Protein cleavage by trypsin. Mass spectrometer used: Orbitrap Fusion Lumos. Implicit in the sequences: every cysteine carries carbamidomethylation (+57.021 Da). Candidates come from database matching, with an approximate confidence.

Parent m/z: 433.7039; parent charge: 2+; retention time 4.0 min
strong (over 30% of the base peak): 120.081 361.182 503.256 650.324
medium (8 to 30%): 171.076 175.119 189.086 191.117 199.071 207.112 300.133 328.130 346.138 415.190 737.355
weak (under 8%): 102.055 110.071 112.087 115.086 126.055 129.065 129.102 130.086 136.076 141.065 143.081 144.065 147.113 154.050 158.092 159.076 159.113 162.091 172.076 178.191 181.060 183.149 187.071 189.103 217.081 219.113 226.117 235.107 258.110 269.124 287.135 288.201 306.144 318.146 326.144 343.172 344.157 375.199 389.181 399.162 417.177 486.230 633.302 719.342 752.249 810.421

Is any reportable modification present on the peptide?
The answer is no.

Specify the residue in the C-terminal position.
R, that is, arginine.

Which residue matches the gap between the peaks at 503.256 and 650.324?
Gap 147.068: phenylalanine (F), residue mass 147.068.

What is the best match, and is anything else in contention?
ESFAAGER, very high, 98%

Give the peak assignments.
ion	m/z
imm F	120.081
y5	503.256
y3	361.182
y6	650.324
y1	175.119
b3-18	346.138
b2-18	199.071
y7	737.355
a2	189.086
y4-17	415.190
SF-28 internal	207.112
FA-28 internal	191.117
a1	102.055
y1-17	158.092
b2	217.081
FA internal	219.113
y3-17	344.157
b4-18	417.177
y5-17	486.230
GE internal	187.071
SF internal	235.107
GE-28 internal	159.076
AA-28 internal	115.086
y2-17	287.135
y6-17	633.302
SFA internal	306.144
AGE internal	258.110
AA internal	143.081
imm R-17	112.087
y7-18	719.342
AG internal	129.065
y3-18	343.172

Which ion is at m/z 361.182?
m/z 361.182 represents y3, namely the last 3 residues (GER), charge 1+.

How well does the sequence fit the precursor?
Since the calculated m/z is 433.7038, the error works out to +0.3 ppm.

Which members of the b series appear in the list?
b2.